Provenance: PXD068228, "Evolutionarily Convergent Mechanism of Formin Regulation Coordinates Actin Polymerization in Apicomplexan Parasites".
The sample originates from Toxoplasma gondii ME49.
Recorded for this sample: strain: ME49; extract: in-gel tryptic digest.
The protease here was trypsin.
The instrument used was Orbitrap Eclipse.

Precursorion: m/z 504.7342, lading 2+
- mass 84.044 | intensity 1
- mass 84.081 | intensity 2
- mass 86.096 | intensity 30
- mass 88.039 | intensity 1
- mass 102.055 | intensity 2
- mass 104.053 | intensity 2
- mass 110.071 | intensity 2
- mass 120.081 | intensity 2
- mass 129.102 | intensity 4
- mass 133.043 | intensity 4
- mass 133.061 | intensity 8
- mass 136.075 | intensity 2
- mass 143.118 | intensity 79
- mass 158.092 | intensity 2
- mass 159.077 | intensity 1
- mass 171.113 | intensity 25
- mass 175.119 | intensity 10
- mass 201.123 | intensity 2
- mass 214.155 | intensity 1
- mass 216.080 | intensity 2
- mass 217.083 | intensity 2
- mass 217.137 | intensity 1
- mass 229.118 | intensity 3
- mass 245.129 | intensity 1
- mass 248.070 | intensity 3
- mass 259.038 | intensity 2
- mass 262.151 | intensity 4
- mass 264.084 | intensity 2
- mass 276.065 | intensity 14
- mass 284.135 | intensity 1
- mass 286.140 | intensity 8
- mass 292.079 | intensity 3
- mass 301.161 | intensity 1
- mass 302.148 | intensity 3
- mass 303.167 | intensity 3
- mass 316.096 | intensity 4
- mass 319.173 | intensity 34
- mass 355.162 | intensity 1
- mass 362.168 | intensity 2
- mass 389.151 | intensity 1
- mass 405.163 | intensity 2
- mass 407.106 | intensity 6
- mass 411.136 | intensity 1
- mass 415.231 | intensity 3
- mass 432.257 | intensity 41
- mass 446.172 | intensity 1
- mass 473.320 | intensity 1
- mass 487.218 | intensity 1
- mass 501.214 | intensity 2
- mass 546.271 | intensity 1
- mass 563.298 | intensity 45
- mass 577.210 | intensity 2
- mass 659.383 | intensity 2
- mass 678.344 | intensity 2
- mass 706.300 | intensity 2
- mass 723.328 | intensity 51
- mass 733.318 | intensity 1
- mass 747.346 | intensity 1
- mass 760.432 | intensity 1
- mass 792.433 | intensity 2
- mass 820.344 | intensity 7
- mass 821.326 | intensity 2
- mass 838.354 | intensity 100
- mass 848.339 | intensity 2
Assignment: GLDC(+57.02)MLGSR [firm]
Formula: C39H69N13O14S2 | Calculated mass: 1007.4528 Da | Explained intensity: 89% | Bond coverage: 7 of 8 | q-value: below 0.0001 | Protein: Dense granule protein GRA12 (GRA12, S8GHD8) | Location: 286-294 | Measured neutral mass: 1007.454 Da | Stretches of unproven order: G1-L2
Peak labels: 175.119 y1, 262.151 y2, 319.173 y3, 432.257 y4, 563.298 y5, 723.328 y6, 362.168 y6^2, 838.354 y7, 171.113 b2, 286.140 b3, 446.172 b4, 577.210 b5, 158.092 y1-NH3, 301.161 y3-H2O, 302.148 y3-NH3, 415.231 y4-NH3, 546.271 y5-NH3, 706.300 y6-NH3, 820.344 y7-H2O, 821.326 y7-NH3, 143.118 a2, 201.123 internal LD-CO, 229.118 internal LD, 248.070 internal DC(+57.02)-CO, 264.084 internal C(+57.02)M-CO, 276.065 internal DC(+57.02), 292.079 internal C(+57.02)M, 389.151 internal LDC(+57.02), 405.163 internal C(+57.02)ML, 407.106 internal DC(+57.02)M, 86.096 immonium L/I, 88.039 immonium D, 104.053 immonium M, 133.043 immonium C(cam)